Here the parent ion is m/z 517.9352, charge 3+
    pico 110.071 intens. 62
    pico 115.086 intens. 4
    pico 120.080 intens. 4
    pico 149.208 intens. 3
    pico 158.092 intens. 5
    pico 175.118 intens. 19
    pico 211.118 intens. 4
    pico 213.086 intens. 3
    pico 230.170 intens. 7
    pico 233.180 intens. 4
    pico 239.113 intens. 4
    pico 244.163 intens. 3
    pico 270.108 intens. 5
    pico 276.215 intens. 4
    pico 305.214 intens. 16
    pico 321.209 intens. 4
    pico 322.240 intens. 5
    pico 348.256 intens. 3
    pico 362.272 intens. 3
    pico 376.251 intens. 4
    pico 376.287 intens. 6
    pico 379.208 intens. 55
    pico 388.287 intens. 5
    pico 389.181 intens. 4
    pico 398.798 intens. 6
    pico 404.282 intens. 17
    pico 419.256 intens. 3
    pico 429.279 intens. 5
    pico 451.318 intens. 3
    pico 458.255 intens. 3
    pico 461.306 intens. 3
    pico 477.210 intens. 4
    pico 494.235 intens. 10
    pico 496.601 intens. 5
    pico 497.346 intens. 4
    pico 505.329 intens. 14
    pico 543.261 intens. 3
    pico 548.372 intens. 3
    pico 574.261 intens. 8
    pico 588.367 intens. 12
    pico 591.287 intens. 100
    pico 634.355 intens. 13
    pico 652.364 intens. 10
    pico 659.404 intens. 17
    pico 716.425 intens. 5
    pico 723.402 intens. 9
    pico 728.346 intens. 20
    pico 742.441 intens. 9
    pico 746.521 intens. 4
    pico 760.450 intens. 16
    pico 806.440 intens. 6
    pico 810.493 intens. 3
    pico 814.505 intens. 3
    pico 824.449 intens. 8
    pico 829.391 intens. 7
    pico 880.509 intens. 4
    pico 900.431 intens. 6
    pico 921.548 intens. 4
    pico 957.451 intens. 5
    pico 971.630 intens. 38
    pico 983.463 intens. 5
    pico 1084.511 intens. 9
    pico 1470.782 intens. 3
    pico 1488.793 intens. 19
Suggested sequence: [TMTpro]-VTM[Oxidation]ATHPDGFR (almost certain, 99%)
Chemical formula: C61[13C]7H107N17[15N]2O20S
Calculated monoisotopic mass: 1550.7836 Da
Cleavages seen: 9 of 10
Source protein: Aspartate dehydrogenase domain-containing protein (Aspdh, Q9DCQ2)
Organism: Mus musculus
Measured neutral mass: 1550.784 Da
Order taken from the database: G9-F10
Fragment annotation:
- 110.071: H immonium
- 120.080: F immonium
- 158.092: y_1-17
- 175.118: y_1
- 211.118: int(TH-28)
- 213.086: int(PD)
- 239.113: int(TH)
- 270.108: int(PDG)
- 305.214: whole tag
- 376.287: a_1
- 379.208: y_3
- 404.282: b_1
- 477.210: y_4-17
- 494.235: y_4
- 496.601: precursor-64^3
- 505.329: b_2
- 574.261: y_5-17
- 588.367: b_3-64
- 591.287: y_5
- 634.355: b_3-18
- 652.364: b_3
- 659.404: b_4-64
- 723.402: b_4
- 728.346: y_6
- 760.450: b_5-64
- 806.440: b_5-18
- 824.449: b_5
- 829.391: y_7
- 900.431: y_8
- 983.463: y_9-64
- 1084.511: y_10-64

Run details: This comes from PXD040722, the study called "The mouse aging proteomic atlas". In terms of species, the sample is from Mus musculus. Sample details: strain: C57BL/6J; genotype: wild type; mixed in run: ages 6, 15, 24 and 30 months. Protease used: trypsin. The spectra were recorded on Orbitrap Fusion Lumos.